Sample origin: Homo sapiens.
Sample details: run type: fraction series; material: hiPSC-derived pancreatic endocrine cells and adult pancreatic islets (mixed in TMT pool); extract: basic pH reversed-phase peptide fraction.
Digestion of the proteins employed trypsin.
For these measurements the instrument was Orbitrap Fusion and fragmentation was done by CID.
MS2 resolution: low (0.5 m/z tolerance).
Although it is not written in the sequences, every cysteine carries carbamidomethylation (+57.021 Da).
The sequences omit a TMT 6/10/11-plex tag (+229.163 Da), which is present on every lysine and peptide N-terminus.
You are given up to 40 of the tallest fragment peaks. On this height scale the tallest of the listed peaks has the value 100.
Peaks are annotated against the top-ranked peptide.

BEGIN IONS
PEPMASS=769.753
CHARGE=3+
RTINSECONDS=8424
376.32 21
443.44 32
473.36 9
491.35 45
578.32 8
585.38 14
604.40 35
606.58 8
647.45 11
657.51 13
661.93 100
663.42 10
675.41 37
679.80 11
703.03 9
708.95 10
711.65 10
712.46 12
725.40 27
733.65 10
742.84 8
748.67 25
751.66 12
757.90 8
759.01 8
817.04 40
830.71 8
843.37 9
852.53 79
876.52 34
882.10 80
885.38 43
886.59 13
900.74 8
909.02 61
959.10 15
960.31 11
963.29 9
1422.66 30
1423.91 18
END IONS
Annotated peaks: y1 +K 376.32; y2 +D 491.35; y3 +L 604.40; y4 +A 675.41; y6 +PI 885.38; y6++ 443.44; b3 +LEI 585.38; b5 +YQ 876.52; b9++ 647.45; b10 +E 1422.66; b12++ +PI 817.04; b13++ +A 852.53; b14++ +L 909.02; y4-H2O 657.51; b10-H2O++ 703.03; b11-H2O++ 751.66; b13-H2O++ 843.37
Ranking:
- LEIYQSSQDEPIALDK - very high, 99%
Modified residues: only the fixed ones | Calculated monoisotopic mass: 2306.2411 Da | From protein: Nucleolar protein 4-like (NOL4L, Q96MY1) | Position in protein: 289-304 | Order not fixed by the main ion series: L1-I3, Y4-Q5, S6-D9, P11-I12